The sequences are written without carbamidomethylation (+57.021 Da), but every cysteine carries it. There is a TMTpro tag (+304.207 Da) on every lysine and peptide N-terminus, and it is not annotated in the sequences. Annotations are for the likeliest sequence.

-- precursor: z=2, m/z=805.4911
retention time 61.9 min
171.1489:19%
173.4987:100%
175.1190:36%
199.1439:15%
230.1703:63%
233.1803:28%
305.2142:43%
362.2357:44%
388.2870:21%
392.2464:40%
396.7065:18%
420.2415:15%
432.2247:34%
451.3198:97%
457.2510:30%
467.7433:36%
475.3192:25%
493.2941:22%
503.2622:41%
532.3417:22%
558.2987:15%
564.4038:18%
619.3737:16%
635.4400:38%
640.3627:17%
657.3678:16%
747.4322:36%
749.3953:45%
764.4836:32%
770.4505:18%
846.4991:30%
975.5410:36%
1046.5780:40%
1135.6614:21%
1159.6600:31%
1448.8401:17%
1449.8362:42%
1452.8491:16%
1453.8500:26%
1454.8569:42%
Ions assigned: 305.21 intact tag; 362.24 b1; 451.32 y1; 475.32 b2; 532.34 b3; 564.40 y2; 619.37 b4; 635.44 y3; 747.43 b5; 764.48 y4; 846.50 b6; 975.54 b7; 1046.58 b8; 1135.66 y8; 1159.66 b9
Sequences that fit: {"GLGSQVEALK": "99%"}
PTMs: only the fixed ones
Elemental formula: C59[13C]14H126N14[15N]4O21
Calculated mass: 1608.9696 Da
Error: -1.2 ppm
Share of listed intensity explained: 41%
Protein match: Disco-interacting protein 2 homolog B (Dip2b, A0ABK0M0J6)
Location: 1303-1312
Protein's organism: Rattus norvegicus

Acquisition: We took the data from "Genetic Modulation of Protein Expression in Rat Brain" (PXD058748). Taxonomy: Rattus norvegicus. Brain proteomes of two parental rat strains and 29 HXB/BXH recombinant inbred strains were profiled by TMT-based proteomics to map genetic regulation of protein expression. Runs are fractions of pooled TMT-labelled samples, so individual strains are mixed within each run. Sample conditions: material: whole brain. Cleavage enzyme: trypsin. Mass spectrometer Orbitrap Fusion, fragmentation HCD.